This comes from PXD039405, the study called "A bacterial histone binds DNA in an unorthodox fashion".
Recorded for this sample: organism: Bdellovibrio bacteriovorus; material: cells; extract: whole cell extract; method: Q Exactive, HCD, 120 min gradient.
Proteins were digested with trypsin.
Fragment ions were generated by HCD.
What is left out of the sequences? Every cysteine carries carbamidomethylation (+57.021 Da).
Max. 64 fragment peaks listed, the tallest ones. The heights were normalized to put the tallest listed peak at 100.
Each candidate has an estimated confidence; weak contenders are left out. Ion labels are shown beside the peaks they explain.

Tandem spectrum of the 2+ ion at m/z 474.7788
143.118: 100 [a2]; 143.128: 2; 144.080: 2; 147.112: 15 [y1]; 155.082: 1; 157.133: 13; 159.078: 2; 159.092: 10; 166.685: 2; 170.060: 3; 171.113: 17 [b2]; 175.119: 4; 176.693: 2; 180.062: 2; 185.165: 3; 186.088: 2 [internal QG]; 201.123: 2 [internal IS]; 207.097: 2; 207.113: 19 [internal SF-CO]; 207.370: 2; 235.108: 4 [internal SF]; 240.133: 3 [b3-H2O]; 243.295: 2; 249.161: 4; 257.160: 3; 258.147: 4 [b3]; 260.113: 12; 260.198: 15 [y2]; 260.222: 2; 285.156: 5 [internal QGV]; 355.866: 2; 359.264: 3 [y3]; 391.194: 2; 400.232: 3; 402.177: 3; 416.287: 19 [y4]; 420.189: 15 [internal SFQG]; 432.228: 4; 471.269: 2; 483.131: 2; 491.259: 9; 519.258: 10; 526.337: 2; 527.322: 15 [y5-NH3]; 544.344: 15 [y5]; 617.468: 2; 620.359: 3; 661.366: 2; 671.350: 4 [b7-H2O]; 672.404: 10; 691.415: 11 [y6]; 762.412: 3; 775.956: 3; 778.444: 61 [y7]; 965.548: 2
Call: GISFQGVIK
Estimated probability: 0.99
Mods: none; Molecular formula: C44H73N11O12; Calculated mass: 947.5440 Da; Precursor error: -1.0 ppm; Bond coverage: 7 of 8; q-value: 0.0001; Protein: Cell wall surface anchor family protein (Bd2439, Q6MKF5); Location: 23-31; Organism: Bdellovibrio bacteriovorus; Precursor neutral mass: 947.543 Da; Order not fixed by the main ion series: G1-I2